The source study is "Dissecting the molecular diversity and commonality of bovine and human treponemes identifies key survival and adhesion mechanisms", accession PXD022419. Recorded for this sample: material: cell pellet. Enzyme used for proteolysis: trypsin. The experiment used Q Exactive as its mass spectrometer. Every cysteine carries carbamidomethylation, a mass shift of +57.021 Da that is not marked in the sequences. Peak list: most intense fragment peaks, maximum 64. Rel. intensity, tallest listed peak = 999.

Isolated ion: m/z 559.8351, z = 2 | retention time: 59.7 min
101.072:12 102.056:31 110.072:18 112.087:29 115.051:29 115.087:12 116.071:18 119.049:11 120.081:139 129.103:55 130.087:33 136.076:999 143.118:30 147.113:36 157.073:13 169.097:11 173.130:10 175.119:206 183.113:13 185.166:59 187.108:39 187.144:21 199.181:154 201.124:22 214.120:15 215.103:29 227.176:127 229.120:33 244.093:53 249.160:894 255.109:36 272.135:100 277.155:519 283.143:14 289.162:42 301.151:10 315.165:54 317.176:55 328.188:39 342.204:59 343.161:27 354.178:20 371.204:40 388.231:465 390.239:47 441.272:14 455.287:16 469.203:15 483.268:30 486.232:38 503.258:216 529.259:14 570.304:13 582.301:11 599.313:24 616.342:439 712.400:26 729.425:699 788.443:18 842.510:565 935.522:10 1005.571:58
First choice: LYILLDVNR 0.99
Chemical formula: C52H87N13O14
Calculated monoisotopic mass: 1117.6495 Da
Mass error: +5.5 ppm
Share of listed intensity explained: 86%
Cleavages seen: 8 of 8
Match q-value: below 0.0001
Assigned peaks:
m/z 112.087: immonium R-NH3
m/z 136.076: immonium Y
m/z 175.119: y1
m/z 187.108: DV-CO internal
m/z 199.181: IL-CO internal
m/z 201.124: LD-CO internal
m/z 214.120: VN internal
m/z 215.103: DV internal
m/z 227.176: IL internal
m/z 229.120: LD internal
m/z 249.160: a2
m/z 272.135: y2-NH3
m/z 277.155: b2
m/z 289.162: y2
m/z 328.188: LDV internal
m/z 342.204: LLD internal
m/z 371.204: y3-NH3
m/z 388.231: y3
m/z 390.239: b3
m/z 441.272: LLDV internal
m/z 455.287: ILLD internal
m/z 486.232: y4-NH3
m/z 503.258: y4
m/z 599.313: y5-NH3
m/z 616.342: y5
m/z 712.400: y6-NH3
m/z 729.425: y6
m/z 842.510: y7
m/z 1005.571: y8